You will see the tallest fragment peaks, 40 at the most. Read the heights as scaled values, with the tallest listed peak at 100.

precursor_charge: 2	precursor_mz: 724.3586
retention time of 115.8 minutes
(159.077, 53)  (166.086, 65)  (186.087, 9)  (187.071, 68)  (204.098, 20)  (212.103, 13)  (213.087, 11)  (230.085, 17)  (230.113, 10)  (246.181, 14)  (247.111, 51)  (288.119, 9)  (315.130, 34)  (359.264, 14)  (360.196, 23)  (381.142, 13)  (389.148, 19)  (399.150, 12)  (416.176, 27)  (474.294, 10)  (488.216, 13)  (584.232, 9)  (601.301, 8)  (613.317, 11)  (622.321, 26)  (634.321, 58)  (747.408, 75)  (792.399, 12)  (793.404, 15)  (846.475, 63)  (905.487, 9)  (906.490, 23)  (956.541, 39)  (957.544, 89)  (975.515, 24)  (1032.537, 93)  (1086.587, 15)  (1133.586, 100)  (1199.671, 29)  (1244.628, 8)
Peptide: DAQTGEVIC(cam)DLVK - 99%
Mods: carbamidomethylation on C9
Formula: C60H102N16O23S
Theoretical neutral mass: 1446.7024 Da
Precursor error: +0.1 ppm
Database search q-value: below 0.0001
Source protein: GTPase Obg (obg, O67849)
Location: 99-111
Protein's organism: Aquifex aeolicus
Neutral mass: 1446.703 Da
Order not shown by the fragments: D1-A2, V12-K13
Peak labels:
159.077 → a2
187.071 → b2
212.103 → internal-QT-H2O
230.113 → internal-QT
246.181 → y2
288.119 → internal-TGE
315.130 → b3
359.264 → y3
389.148 → internal-IC(cam)D
399.150 → b4-NH3
416.176 → b4
474.294 → y4
488.216 → internal-VIC(cam)D
584.232 → b6-H2O
622.321 → y11-H2O^2+
634.321 → y5
747.408 → y6
846.475 → y7
975.515 → y8
1032.537 → y9
1133.586 → y10
1244.628 → y11-NH3

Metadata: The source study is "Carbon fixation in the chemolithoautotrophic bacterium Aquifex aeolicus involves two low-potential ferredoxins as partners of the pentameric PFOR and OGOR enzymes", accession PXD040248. Taxon: Aquifex aeolicus. Experimental condition: strain: VF5; material: cells; medium: SME mineral medium with thiosulfate under H2/CO2; time: late exponential phase; extract: total protein extract (5% SDS), S-Trap digestion. Proteins were cut into peptides with trypsin. Precursors were fragmented using HCD; instrument: Q Exactive.